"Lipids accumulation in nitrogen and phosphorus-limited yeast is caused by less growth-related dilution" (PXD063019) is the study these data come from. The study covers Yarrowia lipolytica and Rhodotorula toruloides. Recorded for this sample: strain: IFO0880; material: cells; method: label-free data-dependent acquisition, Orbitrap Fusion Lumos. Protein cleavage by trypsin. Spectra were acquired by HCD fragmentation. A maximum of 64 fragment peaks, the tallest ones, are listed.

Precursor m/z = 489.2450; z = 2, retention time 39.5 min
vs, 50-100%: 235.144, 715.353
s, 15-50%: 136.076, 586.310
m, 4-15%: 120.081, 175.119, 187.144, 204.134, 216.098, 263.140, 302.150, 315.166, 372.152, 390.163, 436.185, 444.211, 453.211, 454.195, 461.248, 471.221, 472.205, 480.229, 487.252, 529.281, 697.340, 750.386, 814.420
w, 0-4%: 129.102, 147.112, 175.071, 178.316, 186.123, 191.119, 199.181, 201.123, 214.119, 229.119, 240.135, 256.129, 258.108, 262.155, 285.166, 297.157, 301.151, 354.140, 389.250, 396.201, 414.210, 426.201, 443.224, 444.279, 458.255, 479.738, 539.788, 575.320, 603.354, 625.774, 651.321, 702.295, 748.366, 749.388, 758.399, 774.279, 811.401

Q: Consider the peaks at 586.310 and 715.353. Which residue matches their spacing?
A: The residue matching the gap of 129.043 is glutamate (E), residue mass 129.043.

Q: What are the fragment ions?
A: 302.150 [y2], 458.255 [y3], 586.310 [y5], 715.353 [y6], 814.420 [y7], 263.140 [b2], 697.340 [y6-18], 235.144 [a2], 201.123 [int. VE-28], 229.119 [int. VE], 258.108 [int. EGA], 285.166 [int. GAR], 414.210 [int. EGAR], 136.076 [immonium Y]

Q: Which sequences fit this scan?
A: YVEGARPW
Estimated confidence: 99%